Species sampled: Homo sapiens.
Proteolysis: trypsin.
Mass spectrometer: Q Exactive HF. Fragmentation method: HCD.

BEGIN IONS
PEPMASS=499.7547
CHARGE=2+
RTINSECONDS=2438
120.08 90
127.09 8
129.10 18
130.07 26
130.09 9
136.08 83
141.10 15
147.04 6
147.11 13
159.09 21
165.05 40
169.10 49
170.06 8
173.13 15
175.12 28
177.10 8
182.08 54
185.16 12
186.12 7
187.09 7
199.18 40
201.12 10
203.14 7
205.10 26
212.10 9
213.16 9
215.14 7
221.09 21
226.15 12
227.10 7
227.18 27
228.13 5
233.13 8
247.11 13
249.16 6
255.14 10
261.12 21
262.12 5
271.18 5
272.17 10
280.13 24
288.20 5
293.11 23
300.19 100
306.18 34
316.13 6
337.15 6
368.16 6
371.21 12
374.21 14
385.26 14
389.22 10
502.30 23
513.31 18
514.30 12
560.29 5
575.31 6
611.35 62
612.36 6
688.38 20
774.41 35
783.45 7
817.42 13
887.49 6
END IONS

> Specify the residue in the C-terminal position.
Y, that is, tyrosine.

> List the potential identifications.
1) KPYIWEY	0.95

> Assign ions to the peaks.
{"y(1)": 182.08, "b(2)": 226.15, "b(3)": 389.22, "b(4)": 502.30, "b(5)": 688.38, "b(6)": 817.42, "y(2)-H2O": 293.11, "b(3)-H2O": 371.21, "int(PYI)": 374.21, "int(PYIW)": 560.29, "immonium Y": 136.08, "immonium W": 159.09}

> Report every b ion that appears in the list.
b2, b3, b4, b5 and b6.

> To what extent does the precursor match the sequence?
Calculation gives m/z 499.7527, hence an error of +3.9 ppm.

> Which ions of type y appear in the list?
y1.